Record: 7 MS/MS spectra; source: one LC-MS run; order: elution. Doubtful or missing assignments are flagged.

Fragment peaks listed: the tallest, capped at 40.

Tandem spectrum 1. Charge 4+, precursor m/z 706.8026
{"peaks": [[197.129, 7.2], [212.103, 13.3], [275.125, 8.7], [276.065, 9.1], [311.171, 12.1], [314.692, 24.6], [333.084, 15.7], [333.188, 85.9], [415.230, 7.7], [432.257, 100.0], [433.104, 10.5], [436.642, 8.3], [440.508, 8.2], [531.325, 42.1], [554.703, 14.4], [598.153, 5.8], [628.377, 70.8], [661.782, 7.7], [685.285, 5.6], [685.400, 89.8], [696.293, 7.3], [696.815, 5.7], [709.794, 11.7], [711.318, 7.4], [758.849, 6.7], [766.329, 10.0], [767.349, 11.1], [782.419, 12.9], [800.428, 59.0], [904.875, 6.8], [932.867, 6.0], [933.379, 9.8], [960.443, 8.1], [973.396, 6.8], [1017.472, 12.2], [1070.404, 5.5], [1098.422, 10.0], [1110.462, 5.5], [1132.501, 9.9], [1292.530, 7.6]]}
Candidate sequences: none found

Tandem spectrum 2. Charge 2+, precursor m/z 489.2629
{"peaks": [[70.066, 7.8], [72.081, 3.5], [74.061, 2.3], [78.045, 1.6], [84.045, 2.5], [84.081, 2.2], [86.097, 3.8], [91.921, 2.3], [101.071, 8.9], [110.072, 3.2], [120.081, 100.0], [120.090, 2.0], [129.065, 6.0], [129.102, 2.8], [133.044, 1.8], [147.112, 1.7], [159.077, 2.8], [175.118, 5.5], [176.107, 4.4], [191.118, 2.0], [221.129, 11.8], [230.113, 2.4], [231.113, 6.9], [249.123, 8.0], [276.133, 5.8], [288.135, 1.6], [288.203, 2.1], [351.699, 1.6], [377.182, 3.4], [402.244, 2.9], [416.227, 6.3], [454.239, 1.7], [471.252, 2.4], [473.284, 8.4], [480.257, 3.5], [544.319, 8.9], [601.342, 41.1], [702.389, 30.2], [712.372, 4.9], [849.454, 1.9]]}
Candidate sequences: {"QFEERLR": "30%"}
Assignments: 120.081 = immonium F, 702.389 = y5, 101.071 = a1, 416.227 = y6-18^2, 276.133 = b2, 175.118 = y1, 86.097 = immonium L/I, 480.257 = precursor-18^2, 377.182 = a3, 84.045 = immonium E-18, 288.203 = y2, 849.454 = y6, 351.699 = y5^2

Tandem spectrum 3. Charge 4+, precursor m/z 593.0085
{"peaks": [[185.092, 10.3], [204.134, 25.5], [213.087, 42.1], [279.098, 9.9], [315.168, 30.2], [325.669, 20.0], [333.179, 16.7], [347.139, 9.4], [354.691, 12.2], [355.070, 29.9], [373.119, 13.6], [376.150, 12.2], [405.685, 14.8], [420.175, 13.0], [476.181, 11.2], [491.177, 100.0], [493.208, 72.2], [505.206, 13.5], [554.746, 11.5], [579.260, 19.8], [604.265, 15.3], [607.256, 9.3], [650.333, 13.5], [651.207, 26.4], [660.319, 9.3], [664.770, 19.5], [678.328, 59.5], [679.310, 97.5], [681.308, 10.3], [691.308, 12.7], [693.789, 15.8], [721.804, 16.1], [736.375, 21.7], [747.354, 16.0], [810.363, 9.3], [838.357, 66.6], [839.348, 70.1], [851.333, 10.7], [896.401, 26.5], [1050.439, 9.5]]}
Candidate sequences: no confident match

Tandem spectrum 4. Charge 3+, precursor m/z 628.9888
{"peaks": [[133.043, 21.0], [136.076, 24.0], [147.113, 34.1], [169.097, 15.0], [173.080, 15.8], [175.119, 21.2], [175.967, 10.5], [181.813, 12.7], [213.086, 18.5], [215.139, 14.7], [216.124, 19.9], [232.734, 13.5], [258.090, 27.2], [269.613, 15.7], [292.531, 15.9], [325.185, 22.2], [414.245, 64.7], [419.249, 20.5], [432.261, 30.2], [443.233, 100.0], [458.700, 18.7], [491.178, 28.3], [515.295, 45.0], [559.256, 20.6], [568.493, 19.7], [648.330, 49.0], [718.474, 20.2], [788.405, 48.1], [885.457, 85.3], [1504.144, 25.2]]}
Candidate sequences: {"ITQAQEELSPC[Carbamidomethyl]LTPAAR": "90%"}
Precursor mass error: +1.8 ppm | Backbone bonds with an ion: 6 of 16 | Order taken from the database: I1-T2, Q3-S9, C11-L12, P14-A16
Assignments: 443.233 = y8^2, 885.457 = y8, 414.245 = y4, 788.405 = y7, 515.295 = y5, 258.090 = int(PC[Carbamidomethyl]), 325.185 = b3-18, 175.119 = y1, 133.043 = immonium C(cam), 169.097 = int(PA), 215.139 = b2

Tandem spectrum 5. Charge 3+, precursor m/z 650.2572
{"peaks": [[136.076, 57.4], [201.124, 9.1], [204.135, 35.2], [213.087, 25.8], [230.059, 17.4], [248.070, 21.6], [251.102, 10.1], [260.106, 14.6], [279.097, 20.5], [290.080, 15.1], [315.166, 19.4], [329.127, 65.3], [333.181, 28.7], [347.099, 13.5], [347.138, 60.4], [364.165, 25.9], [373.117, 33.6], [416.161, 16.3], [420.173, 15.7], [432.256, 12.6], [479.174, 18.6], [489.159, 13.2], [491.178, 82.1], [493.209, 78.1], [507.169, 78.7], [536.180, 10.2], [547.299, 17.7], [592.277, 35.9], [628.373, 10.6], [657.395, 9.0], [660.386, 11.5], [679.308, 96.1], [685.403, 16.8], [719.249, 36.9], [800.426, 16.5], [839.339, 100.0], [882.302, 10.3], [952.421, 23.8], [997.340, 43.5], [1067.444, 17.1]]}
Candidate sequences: {"C[Carbamidomethyl]SVC[Carbamidomethyl]PDYDLC[Carbamidomethyl]SVC[Carbamidomethyl]EGK": "99%"}
Precursor mass error: +1.4 ppm | Backbone bonds with an ion: 12 of 15 | Order taken from the database: C1-S2, P5-D6, G15-K16
Assignments: 839.339 = y7, 679.308 = y6, 491.178 = int(PDYD), 507.169 = b4, 493.209 = y4, 329.127 = b3-18, 347.138 = b3, 136.076 = immonium Y, 997.340 = b8, 719.249 = b6, 592.277 = y5, 204.135 = y2, 373.117 = int(C[Carbamidomethyl]PD), 333.181 = y3, 213.087 = int(PD), 952.421 = y8, 248.070 = b2, 279.097 = int(DY), 315.166 = y3-18, 479.174 = a4, 230.059 = b2-18, 1067.444 = y9, 420.173 = y7^2, 290.080 = int(C[Carbamidomethyl]E), 260.106 = int(VC[Carbamidomethyl]), 347.099 = int(C[Carbamidomethyl]EG), 489.159 = b4-18, 536.180 = int(C[Carbamidomethyl]PDY), 251.102 = int(DY-28)

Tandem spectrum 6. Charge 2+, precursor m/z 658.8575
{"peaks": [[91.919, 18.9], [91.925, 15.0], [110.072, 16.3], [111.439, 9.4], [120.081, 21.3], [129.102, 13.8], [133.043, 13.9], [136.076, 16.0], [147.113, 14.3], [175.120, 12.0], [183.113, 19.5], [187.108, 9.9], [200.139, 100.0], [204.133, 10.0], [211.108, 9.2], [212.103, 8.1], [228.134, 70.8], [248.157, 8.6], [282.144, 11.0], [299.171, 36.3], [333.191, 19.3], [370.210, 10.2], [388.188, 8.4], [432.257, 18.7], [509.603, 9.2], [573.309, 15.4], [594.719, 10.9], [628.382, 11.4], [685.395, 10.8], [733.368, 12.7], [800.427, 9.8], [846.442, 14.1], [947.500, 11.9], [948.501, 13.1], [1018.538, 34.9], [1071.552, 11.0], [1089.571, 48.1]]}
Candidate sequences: {"NLAATLQDIETK": "99%"}
Precursor mass error: +1.6 ppm | Backbone bonds with an ion: 7 of 11 | Order taken from the database: N1-L2, Q7-E10
Assignments: 200.139 = a2, 228.134 = b2, 1089.571 = y10, 299.171 = b3, 1018.538 = y9, 147.113 = y1, 846.442 = y7, 129.102 = y1-18, 948.501 = y8 M+1, 733.368 = y6, 947.500 = y8, 282.144 = b3-17, 1071.552 = y10-18, 370.210 = b4, 211.108 = b2-17, 248.157 = y2

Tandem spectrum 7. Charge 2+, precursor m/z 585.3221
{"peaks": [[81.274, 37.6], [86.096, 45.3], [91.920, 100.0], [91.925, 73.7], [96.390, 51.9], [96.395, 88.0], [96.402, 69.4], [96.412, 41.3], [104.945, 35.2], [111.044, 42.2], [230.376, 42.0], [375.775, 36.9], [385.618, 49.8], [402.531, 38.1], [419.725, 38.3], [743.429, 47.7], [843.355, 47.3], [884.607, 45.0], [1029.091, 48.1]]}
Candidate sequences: no peptide assigned

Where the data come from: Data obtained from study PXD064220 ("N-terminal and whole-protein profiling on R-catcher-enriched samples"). The biological source of the sample is Homo sapiens. The study purifies N-terminally arginylated proteins and their interacting partners from human cell lines (HMEC and T-47D) using the R-catcher affinity reagent. The enriched proteins are profiled by N-terminomics and whole-protein proteomics. These runs are the whole-protein (global) analysis, split into high-pH reversed-phase fractions across four samples. R-catcher pull-down; lysis in guanidine with TCEP and chloroacetamide; tryptic digestion; high-pH RPLC fractionation concatenated to 12 fractions; nano-LC C18 50 cm, Q Exactive, data-dependent MS/MS. Sample conditions: material: cell line lysate, R-catcher-enriched proteins; treatment: R-catcher pull-down (N-terminal arginylation binder); extract: whole-protein tryptic digest, high-pH RPLC fractionated; fraction: high-pH fraction 11. Digestion of the proteins employed trypsin. Fragmentation: HCD; instrument: Q Exactive.